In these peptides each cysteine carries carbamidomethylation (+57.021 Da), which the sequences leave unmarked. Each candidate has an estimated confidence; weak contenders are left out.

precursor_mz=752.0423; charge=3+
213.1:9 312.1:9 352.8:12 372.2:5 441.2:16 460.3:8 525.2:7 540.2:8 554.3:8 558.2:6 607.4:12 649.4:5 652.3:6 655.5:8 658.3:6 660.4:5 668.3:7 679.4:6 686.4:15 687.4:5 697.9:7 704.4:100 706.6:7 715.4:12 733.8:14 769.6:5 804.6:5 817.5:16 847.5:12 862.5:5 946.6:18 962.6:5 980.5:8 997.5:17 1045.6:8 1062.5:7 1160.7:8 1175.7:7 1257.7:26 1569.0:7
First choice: NVASWQPDVPDVELPFTPSR (0.99)
Monoisotopic mass: 2253.1066 Da | Mass error: -0.7 ppm | Cleavages seen: 11 of 19 | Measured neutral mass: 2253.105 Da
Fragment assignments:
213.1 9 ?
312.1 9 ?
352.8 12 y6++
372.2 5 b4
441.2 16 ?
460.3 8 y4
525.2 7 ?
540.2 8 b5-H2O
554.3 8 ?
558.2 6 b5
607.4 12 y5
649.4 5 ?
652.3 6 ?
655.5 8 ?
658.3 6 a6
660.4 5 ?
668.3 7 b6-H2O
679.4 6 ?
686.4 15 b6
687.4 5 ?
697.9 7 ?
704.4 100 y6
706.6 7 ?
715.4 12 ?
733.8 14 ?
769.6 5 ?
804.6 5 ?
817.5 16 y7
847.5 12 ?
862.5 5 ?
946.6 18 y8
962.6 5 ?
980.5 8 b9-NH3
997.5 17 b9
1045.6 8 y9
1062.5 7 ?
1160.7 8 y10
1175.7 7 ?
1257.7 26 y11
1569.0 7 y14

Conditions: Sample details: run type: fraction series; organism: Candidatus Nanohaloarchaeum antarcticus with Halorubrum lacusprofundi (enrichment co-culture); material: cells (whole cell protein extract); extract: SDS-PAGE gel slice, in-gel trypsin digest; fraction: gel slice 95-175 kDa. enzyme=trypsin. Note that the instrument was Orbitrap Fusion Lumos. Fragments were measured at unit resolution, so match them within 0.5 m/z.